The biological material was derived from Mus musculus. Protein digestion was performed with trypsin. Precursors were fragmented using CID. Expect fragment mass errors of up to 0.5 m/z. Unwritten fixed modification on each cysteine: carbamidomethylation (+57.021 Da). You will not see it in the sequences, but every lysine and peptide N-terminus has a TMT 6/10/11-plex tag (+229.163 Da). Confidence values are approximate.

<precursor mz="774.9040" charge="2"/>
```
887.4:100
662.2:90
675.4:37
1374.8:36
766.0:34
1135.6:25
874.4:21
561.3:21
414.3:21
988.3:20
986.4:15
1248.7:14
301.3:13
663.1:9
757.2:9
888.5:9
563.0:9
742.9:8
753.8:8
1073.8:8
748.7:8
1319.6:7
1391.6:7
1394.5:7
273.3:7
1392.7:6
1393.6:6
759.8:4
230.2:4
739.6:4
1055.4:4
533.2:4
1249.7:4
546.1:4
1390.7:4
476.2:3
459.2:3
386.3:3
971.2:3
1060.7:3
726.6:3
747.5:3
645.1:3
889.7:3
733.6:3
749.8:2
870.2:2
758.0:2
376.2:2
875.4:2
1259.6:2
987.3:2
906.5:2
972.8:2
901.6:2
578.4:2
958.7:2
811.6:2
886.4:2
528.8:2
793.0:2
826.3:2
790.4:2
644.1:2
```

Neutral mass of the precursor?
The neutral mass is 1547.793 Da, from (m/z − 1.00728) × 2.

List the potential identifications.
ALFNPDVSWDR
Chance of being right: 0.99

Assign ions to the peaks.
273.3 a1 | 301.3 b1 | 386.3 a2 | 414.3 b2 | 459.2 y3-NH3 | 476.2 y3 | 533.2 a3 | 546.1 y4-NH3 | 561.3 b3 | 563.0 y4 | 662.2 y5 | 663.1 y5 isotope | 675.4 b4 | 766.0 parent-H2O++ | 874.4 y7 | 875.4 y7 isotope | 887.4 b6 | 888.5 b6 isotope | 986.4 b7 | 987.3 b7 isotope | 988.3 y8 | 1055.4 b8-H2O | 1073.8 b8 | 1135.6 y9 | 1248.7 y10 | 1249.7 y10 isotope | 1259.6 b9 | 1374.8 b10

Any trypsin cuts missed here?
Zero.

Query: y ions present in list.
y3, y4, y5, y7, y8, y9 and y10.

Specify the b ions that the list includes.
b1, b2, b3, b4, b6, b7, b8, b9 and b10.

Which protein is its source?
Cytochrome c oxidase subunit NDUFA4 (Ndufa4, Q62425), residues 37 to 47.